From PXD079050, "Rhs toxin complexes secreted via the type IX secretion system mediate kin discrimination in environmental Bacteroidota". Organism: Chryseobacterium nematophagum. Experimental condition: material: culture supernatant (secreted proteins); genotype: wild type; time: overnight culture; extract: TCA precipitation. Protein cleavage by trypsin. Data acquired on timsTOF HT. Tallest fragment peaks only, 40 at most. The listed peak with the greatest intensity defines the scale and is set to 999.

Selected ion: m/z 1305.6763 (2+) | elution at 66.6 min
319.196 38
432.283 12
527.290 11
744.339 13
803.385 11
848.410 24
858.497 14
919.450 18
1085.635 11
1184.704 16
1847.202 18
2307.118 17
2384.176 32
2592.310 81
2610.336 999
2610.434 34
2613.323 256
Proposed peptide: LIGENSYAATDSGFVNLQNALIATK (0.90)
PTMs: none
Molecular formula: C115H184N30O39
Share of listed intensity explained: 73%
Backbone bonds with an ion: 9 of 24
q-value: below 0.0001
Source protein: Uncharacterized protein (D1632_05015, A0A3M7LFK6)
Location: 490-514
Organism: Chryseobacterium nematophagum
Precursor neutral mass: 2609.338 Da
Ions assigned:
319.20: y3+
432.28: y4+
527.29: b5+
848.41: b8+
858.50: y8+
919.45: b9+
1085.64: y10+
1184.70: y11+
2384.18: y23+
2610.34: parent+